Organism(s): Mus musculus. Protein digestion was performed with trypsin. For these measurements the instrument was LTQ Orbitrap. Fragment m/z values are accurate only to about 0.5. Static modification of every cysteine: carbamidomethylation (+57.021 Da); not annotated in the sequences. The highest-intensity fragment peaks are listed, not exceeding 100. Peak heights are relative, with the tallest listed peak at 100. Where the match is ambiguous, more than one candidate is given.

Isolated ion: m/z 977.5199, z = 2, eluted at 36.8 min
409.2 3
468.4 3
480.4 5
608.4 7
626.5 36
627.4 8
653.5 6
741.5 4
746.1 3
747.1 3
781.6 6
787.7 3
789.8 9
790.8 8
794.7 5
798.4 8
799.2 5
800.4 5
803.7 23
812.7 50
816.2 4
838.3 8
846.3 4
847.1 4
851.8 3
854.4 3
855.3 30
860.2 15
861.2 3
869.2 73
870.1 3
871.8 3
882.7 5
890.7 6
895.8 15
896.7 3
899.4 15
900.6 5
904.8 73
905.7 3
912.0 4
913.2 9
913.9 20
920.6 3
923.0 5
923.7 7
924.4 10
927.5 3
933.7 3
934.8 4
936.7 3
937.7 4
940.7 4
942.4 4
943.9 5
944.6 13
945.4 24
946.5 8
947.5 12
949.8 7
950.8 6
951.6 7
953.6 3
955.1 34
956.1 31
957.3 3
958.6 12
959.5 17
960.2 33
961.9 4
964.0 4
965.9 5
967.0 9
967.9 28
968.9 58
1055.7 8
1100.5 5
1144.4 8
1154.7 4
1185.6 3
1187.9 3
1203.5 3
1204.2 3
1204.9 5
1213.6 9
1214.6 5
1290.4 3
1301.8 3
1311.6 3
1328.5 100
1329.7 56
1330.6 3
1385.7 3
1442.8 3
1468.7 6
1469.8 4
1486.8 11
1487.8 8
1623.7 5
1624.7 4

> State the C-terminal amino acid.
Residue: lysine (K).

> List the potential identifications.
GGPRVWFVSNIDGTHIAK [0.99]

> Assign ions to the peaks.
ion	m/z
y4	468.4
y6-H2O	608.4
y6	626.5
y6+i	627.4
b6	653.5
y7	741.5
b7	800.4
b15^2	812.7
y8	854.4
b16^2	869.2
b8	899.4
b8+i	900.6
b17^2	904.8
a9	958.6
parent-H2O^2	968.9
y10	1055.7
b10	1100.5
y11	1154.7
b11	1213.6
b11+i	1214.6
y12	1301.8
b12-NH3	1311.6
b12	1328.5
b13	1385.7
b14-H2O	1468.7
b14	1486.8
b15	1623.7
b15+i	1624.7

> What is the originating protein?
Glucose-6-phosphate isomerase (Gpi, P06745), residues 177 to 194; number of other genes with the same peptide: 1.

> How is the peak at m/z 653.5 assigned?
The ion at m/z 653.5 is b6, corresponding to the first 6 residues (GGPRVW), charge 1+.